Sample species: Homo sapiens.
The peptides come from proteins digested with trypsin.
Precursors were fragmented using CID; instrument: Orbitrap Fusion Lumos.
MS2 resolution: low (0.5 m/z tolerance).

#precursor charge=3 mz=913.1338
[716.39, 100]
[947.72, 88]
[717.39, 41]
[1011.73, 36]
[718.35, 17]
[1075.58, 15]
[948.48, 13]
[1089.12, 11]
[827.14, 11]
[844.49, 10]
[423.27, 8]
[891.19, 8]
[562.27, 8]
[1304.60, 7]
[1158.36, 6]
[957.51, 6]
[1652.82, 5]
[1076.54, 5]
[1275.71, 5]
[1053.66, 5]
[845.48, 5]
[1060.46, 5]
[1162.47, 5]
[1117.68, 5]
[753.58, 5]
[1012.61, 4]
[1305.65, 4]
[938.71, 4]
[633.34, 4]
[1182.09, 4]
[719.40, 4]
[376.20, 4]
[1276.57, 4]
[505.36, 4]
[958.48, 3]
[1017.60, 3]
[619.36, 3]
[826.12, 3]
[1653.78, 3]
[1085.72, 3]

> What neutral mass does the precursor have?
Result 2736.380 Da; calc: (m/z − 1.00728) × 3.

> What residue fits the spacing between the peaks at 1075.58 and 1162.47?
They sit 86.89 apart, and that matches serine (S) (residue mass 87.03).

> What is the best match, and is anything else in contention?
[TMT6plex]-LSC[Carbamidomethyl]QPM[Oxidation]LSLDDFQLQPPVTFR
ID confidence: 99%

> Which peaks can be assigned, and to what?
y3 +TFR = 423.27; y5 +PV = 619.36; y6 +P = 716.39; y7 +Q = 844.49; y8 +L = 957.51; y9 +Q = 1085.72; b7 = 1075.58; b8 +S = 1162.47; b9 +L = 1275.71; b11^2 +DD = 753.58; b12 +F = 1652.82; b12^2 = 827.14; b13^2 +Q = 891.19; b14^2 +L = 947.72; b15^2 +Q = 1011.73; b18^2 +PPV = 1158.36; y4-NH3 = 505.36; b14-H2O^2 = 938.71; a3 = 562.27; y6 13C = 717.39; y7 13C = 845.48; y8 13C = 958.48; b7 13C = 1076.54; b9 13C = 1276.57; b12 13C = 1653.78

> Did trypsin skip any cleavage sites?
No missed sites.

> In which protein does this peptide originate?
Nucleoplasmin-3 (NPM3, O75607), residues 103 to 123.

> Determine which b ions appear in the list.
b7, b8, b9, b11, b12, b13, b14, b15 and b18.

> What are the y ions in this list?
y3, y5, y6, y7, y8 and y9.